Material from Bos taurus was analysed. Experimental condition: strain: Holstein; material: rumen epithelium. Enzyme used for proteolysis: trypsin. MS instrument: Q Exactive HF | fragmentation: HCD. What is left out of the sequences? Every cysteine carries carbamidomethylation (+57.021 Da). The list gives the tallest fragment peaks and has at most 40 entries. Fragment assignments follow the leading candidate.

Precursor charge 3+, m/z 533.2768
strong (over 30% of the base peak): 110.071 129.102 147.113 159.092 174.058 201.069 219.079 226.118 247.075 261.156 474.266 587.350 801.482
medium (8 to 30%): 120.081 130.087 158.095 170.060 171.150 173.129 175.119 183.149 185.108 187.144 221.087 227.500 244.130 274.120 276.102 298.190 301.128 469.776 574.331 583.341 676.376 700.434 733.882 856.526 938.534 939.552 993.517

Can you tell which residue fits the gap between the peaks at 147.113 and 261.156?
For a gap of 114.043, the match is asparagine (N), with residue mass 114.043.

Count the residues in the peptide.
Number of residues: 15.

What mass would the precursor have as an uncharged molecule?
Result 1596.809 Da; calc: (m/z − 1.00728) × 3.

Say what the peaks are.
110.071  imm(H)
129.102  y1-H2O
130.087  y1-NH3
147.113  y1
159.092  imm(W)
219.079  a2
244.130  y2-NH3
247.075  b2
261.156  y2
301.128  int WGG
469.776  y9++
474.266  y5
574.331  y12-H2O++
583.341  y12++
587.350  y6
676.376  y13++
700.434  y7
733.882  y14++
801.482  y8
938.534  y9

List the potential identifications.
MDWGGLHTILGGVNK (confidence 99%)

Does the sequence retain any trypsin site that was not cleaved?
Zero.

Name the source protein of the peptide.
Gap junction beta-2 protein (GJB2, A2VE67), residues 1 to 15.

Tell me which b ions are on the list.
b2.